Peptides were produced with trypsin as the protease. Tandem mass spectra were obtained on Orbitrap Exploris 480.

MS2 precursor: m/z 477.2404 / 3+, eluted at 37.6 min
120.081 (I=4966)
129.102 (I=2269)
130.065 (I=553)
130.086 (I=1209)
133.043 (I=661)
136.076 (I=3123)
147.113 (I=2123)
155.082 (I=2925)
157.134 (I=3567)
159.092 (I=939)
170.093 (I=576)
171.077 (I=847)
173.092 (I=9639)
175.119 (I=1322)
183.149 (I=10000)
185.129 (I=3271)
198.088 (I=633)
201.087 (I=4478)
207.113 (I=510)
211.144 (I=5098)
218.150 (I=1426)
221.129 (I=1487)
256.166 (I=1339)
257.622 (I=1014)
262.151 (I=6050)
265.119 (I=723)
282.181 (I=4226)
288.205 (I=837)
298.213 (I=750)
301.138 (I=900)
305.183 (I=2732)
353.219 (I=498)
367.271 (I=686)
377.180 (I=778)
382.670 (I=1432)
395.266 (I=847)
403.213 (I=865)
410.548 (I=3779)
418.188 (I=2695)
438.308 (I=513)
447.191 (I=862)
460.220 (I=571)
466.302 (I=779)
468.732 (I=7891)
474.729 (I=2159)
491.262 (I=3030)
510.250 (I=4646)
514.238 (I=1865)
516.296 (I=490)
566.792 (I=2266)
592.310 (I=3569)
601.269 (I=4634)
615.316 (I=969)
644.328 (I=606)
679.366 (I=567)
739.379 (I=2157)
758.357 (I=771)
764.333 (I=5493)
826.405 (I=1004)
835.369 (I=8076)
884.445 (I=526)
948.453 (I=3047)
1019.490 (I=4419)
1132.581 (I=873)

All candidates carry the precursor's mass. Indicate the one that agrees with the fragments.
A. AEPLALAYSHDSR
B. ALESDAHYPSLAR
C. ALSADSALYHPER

A fits best.

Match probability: 0.99
Peak identities:
* 136.08 = imm Y
* 157.13 = int(LA-28)
* 173.09 = a2
* 175.12 = y1
* 183.15 = int(PL-28)
* 185.13 = int(LA)
* 201.09 = b2
* 211.14 = int(PL)
* 256.17 = int(ALA)
* 257.62 = y4^2
* 262.15 = y2
* 282.18 = int(PLA)
* 298.21 = int(LAL)
* 301.14 = y5^2
* 377.18 = y3
* 382.67 = y6^2
* 395.27 = int(PLAL)
* 410.55 = y11^3
* 418.19 = y7^2
* 466.30 = int(PLALA)
* 474.73 = y8^2
* 510.25 = y9^2
* 514.24 = y4
* 566.79 = y10^2
* 601.27 = y5
* 615.32 = y11^2
* 764.33 = y6
* 835.37 = y7
* 948.45 = y8
* 1019.49 = y9
* 1132.58 = y10
Apparently also in the isolation window: QSFTWSAK, 2+, precursor 477.74. Ions: y1 147.11, y2 218.15, y3 305.18, y4 491.26, y5 592.31, y6 739.38, y7 826.41